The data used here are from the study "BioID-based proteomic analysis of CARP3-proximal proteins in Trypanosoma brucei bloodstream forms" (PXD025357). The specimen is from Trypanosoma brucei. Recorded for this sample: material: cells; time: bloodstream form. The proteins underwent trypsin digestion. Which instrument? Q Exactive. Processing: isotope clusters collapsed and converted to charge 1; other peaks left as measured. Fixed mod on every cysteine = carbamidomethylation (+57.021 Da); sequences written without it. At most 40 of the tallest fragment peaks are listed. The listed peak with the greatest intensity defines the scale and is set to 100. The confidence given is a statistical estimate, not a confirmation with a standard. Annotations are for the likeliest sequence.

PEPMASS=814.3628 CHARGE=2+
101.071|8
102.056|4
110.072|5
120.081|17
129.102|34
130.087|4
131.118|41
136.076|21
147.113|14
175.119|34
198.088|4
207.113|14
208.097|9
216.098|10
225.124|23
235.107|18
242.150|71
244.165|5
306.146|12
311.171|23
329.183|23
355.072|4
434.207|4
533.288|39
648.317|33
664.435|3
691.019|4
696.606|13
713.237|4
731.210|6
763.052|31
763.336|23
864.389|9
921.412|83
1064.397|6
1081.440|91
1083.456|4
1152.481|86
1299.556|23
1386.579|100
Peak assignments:
  1386.579 y12
  1081.440 y9
  1152.481 y10
  921.412 y8
  242.150 b2
  533.288 y4
  175.119 y1
  648.317 y5
  225.124 b2-NH3
  1299.556 y11
  311.171 b3-H2O
  763.336 y6
  329.183 b3
  235.107 internal SF
  120.081 F immonium
  207.113 internal SF-CO
  306.146 internal SFA
  216.098 internal QS
  864.389 y7
  101.071 Q immonium
  434.207 internal QSFA
  198.088 internal QS-H2O
Shortlist:
* LQSFACGTDDMQVR | near certain
Modified residues: only the fixed ones | Chemical formula: C66H106N20O24S2 | Error: -1.2 ppm | Share of listed intensity explained: 78% | Backbone bonds with an ion: 10 of 13 | Measured neutral mass: 1626.711 Da